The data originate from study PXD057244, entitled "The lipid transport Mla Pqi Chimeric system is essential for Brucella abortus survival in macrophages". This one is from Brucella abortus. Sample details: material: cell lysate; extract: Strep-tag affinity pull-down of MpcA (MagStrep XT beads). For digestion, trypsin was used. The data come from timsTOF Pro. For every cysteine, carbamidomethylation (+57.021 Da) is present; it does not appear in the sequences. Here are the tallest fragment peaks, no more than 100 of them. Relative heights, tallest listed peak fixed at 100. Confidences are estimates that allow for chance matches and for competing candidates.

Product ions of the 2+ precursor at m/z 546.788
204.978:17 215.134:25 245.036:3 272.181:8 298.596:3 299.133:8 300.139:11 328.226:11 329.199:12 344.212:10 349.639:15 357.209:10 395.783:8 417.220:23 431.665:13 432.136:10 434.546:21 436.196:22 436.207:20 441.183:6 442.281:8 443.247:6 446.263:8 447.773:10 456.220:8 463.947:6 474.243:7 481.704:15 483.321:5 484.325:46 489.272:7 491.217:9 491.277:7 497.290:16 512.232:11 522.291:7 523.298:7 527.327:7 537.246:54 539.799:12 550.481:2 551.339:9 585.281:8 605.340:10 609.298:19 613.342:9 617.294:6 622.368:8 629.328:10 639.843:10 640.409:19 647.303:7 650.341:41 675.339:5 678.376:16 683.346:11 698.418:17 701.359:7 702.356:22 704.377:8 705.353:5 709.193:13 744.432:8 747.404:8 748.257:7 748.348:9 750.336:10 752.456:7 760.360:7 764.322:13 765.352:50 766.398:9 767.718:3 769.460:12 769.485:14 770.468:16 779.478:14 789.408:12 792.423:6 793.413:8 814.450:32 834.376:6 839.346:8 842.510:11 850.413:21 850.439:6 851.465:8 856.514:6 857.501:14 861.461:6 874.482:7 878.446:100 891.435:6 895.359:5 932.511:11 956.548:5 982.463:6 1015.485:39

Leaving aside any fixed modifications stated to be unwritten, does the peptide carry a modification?
Yes, this peptide has oxidation on M8.

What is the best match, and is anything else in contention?
TLIDLTGM[+15.9949]GR
Chance of being right: 0.99
Close rivals: n/a

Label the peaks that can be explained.
328.226 (b(3)), 436.196 (y(4)), 443.247 (b(4)), 537.246 (y(5)), 650.341 (y(6)), 701.359 (y(7)-CH4SO), 765.352 (y(7)), 878.446 (y(8))

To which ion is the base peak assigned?
The peak at m/z 878.446 comes from y(8), that is, the last 8 residues (IDLTGMGR), charge 1+.

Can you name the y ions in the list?
y4, y5, y6, y7 and y8.